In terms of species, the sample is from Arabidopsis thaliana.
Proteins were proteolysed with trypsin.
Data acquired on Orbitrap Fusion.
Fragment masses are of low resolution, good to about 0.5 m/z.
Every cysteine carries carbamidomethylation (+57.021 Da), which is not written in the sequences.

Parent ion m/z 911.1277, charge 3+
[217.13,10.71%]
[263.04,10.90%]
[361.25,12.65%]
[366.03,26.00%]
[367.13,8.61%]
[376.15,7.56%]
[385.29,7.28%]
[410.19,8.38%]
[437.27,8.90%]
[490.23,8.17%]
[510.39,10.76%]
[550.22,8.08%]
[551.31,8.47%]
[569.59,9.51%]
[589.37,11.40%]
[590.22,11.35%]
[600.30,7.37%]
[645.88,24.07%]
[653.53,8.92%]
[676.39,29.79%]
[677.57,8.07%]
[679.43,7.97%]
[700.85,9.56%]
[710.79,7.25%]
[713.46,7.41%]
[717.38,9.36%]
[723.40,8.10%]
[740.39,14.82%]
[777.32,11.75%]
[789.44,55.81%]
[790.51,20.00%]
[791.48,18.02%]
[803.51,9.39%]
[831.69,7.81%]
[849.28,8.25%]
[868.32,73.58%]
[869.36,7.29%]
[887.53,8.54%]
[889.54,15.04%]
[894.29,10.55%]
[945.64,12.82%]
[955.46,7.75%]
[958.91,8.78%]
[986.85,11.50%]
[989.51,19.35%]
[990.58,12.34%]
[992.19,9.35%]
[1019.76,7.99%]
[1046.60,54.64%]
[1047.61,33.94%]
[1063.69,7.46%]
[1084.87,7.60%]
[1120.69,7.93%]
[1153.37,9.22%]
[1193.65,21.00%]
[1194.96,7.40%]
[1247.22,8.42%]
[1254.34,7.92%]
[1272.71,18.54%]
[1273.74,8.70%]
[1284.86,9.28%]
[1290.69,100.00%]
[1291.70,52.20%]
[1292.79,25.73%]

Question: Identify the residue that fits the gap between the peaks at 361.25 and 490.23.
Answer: The observed gap, 128.98, agrees with the residue mass of glutamate (E), 129.04.

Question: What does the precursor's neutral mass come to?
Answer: 2730.361 Da = 3 × (m/z − 1.00728).

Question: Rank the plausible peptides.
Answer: SYDIAQLLDM[Oxidation]FQPFGTVISVEVSR
Conf.: 99%

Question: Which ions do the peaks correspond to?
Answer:
y3 361.25
y4 490.23
y5 589.37
y6 676.39
y7 789.44
y9 989.51
y10 1046.60
y11 1193.65
y12 1290.69
y12(2+) 645.88
b3 366.03
b5 550.22
b9(2+) 510.39
y12-H2O 1272.71
y13-H2O(2+) 700.85
b8-NH3 887.53
b3+i 367.13
y6+i 677.57
y7+i 790.51
y9+i 990.58
y10+i 1047.61
y12-H2O+i 1273.74
y12+i 1291.70